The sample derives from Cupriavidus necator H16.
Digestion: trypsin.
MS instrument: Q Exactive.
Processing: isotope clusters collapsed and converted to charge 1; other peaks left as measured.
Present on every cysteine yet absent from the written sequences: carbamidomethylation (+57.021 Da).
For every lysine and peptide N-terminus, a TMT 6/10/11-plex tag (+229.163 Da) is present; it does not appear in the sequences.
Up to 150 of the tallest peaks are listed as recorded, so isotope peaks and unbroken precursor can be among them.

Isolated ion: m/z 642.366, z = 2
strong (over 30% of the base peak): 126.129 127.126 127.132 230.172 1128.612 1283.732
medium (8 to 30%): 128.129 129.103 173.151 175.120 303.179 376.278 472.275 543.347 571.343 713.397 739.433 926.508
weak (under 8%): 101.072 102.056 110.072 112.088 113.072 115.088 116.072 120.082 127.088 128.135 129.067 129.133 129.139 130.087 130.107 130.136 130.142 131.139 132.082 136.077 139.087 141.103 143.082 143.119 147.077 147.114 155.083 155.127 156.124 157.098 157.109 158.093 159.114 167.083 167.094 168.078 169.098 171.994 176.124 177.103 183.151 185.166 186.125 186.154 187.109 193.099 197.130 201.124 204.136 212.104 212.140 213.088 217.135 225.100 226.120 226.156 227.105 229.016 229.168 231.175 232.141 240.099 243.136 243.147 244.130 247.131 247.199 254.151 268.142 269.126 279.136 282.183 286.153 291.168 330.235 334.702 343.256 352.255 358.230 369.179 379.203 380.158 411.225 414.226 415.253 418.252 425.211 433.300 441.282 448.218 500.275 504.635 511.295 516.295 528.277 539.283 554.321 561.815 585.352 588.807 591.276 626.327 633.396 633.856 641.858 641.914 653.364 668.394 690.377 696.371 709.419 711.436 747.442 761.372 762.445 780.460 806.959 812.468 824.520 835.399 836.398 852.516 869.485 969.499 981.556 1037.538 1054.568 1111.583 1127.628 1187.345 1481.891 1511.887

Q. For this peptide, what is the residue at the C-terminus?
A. Arginine, written R.

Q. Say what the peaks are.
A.
101.072: Imm-Q
102.056: Imm-E
112.088: Imm-R-17
126.129: reporter ion
127.126: reporter ion
127.132: reporter ion
128.129: reporter ion
128.135: reporter ion
129.133: reporter ion
129.139: reporter ion
130.136: reporter ion
130.142: reporter ion
131.139: reporter ion
157.109: y1-18
158.093: y1-17
175.120: y1
176.124: y1 isotope
230.172: tag ion
231.175: tag ion isotope
254.151: int(GVP)
282.183: int(PAI)
286.153: y2-17
303.179: y2
330.235: a1
358.230: b1
411.225: int(PAIE)
415.253: b2
472.275: b3
528.277: y4-17
539.283: int(PAIEQ)
543.347: a4
554.321: b4-17
571.343: b4
633.856: prec-17(2+)
668.394: b5
696.371: y6-17
711.436: a6
713.397: y6
739.433: b6
812.468: y7
824.520: a7
852.516: b7
869.485: y8
926.508: y9
981.556: b8
1283.732: prec

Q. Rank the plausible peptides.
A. QGGVPAIEQR, probability 0.99

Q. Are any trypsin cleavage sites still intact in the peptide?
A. No missed sites.

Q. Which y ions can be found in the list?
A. y1, y2, y6, y7, y8 and y9.